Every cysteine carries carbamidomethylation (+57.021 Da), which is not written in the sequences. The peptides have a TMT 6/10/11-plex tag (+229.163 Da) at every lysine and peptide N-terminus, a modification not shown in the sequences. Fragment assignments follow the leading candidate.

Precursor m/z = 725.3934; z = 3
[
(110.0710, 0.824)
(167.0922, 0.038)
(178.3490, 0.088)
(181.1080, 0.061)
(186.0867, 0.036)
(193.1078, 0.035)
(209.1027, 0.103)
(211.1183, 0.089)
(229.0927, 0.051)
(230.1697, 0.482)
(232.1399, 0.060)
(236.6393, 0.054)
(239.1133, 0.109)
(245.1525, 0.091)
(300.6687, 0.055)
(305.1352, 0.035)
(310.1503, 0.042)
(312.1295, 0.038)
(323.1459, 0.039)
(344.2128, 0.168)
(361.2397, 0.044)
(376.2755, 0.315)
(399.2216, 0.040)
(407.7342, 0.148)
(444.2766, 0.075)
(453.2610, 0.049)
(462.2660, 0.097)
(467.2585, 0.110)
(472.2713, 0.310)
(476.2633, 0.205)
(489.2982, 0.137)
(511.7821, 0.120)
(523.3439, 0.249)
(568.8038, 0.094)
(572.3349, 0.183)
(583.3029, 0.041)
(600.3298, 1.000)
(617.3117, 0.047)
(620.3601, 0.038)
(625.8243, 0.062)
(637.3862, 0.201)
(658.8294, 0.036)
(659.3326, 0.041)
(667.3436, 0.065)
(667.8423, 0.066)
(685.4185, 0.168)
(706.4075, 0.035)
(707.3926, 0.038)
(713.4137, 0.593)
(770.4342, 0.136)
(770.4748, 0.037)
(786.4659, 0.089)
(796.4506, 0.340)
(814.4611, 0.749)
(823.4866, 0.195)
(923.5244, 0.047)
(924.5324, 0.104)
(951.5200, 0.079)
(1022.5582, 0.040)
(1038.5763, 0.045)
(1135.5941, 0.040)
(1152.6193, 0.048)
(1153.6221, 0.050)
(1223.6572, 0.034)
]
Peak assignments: y1 376.2755; y2 523.3439; y3 637.3862; y5 823.4866; y6 924.5324; y7 1038.5763; y8 1152.6193; y9 1223.6572; b1 344.2128; b2 472.2713; b3 600.3298; b4 713.4137; b5 814.4611; b6 951.5200; b6++ 476.2633; b7 1022.5582; b7++ 511.7821; b8++ 568.8038; b9++ 625.8243; y3-NH3 620.3601; y4-H2O 706.4075; y4-NH3 707.3926; y8-NH3 1135.5941; b3-NH3 583.3029; b5-H2O 796.4506; b6-H2O++ 467.2585; b9-NH3++ 617.3117; b10-H2O++ 667.3436; b10-NH3++ 667.8423; a2 444.2766; a3 572.3349; a4 685.4185; a5 786.4659; a6 923.5244; int HA-CO 181.1080; int AN 186.0867; int HA 209.1027; int TH-CO 211.1183; int NN 229.0927; int TH 239.1133; int THA 310.1503; int HAN 323.1459; Imm-H 110.0710; tag ion 230.1697; y8 isotope 1153.6221
Best candidate: NQQITHANNTVSNFK [0.99]
Molecular formula: C88[13C]8H154N26[15N]2O29; Calculated monoisotopic mass: 2173.1646 Da; Precursor error: -2.8 ppm; Bond coverage: 13 of 14; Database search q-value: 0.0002; Taxon: Homo sapiens

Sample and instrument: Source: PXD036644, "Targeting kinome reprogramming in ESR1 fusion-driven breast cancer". The study covers Homo sapiens and Mus musculus. Conditions of this sample: material: patient-derived xenograft tumor; clinical group: ER-positive breast cancer; fraction: 04. Proteins were proteolysed with trypsin. Spectra were acquired by HCD fragmentation; the instrument was LTQ Orbitrap.